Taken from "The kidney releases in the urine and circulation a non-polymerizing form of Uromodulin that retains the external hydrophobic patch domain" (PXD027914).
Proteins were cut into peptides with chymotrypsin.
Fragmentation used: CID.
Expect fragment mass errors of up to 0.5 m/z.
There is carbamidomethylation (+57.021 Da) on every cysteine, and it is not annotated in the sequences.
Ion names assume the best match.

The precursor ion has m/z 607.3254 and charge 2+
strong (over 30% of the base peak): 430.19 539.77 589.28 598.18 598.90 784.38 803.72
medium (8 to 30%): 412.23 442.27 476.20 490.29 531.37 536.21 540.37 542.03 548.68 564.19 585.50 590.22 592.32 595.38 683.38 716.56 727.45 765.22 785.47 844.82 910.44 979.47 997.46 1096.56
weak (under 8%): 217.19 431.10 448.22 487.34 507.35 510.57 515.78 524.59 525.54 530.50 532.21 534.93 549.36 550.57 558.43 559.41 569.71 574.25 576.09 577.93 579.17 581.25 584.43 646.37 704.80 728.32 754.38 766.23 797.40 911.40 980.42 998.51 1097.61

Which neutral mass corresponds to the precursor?
Mass (neutral) 1212.636 Da, computed as (m/z − 1.00728) × 2.

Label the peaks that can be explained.
217.19  y2
412.23  b5-H2O
430.19  b5
431.10  b5 iso1
487.34  b6
531.37  y5
532.21  y5 iso1
598.18  prec-H2O++
683.38  b8
727.45  y7
728.32  y7 iso1
784.38  y8
785.47  y8 iso1
797.40  b9
910.44  b10
911.40  b10 iso1
979.47  b11-H2O
997.46  b11
998.51  b11 iso1
1096.56  b12
1097.61  b12 iso1

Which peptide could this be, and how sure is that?
SGEGVGPVNISVV
ID confidence: 0.99

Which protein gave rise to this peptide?
Keratin, type II cytoskeletal 5 (KRT5, P13647), residues 482 to 494.

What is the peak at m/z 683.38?
The ion b8 gives the peak at m/z 683.38; it corresponds to the first 8 residues (SGEGVGPV), charge 1+.

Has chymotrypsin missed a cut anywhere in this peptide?
Zero missed sites.

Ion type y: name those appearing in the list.
y2, y5, y7 and y8.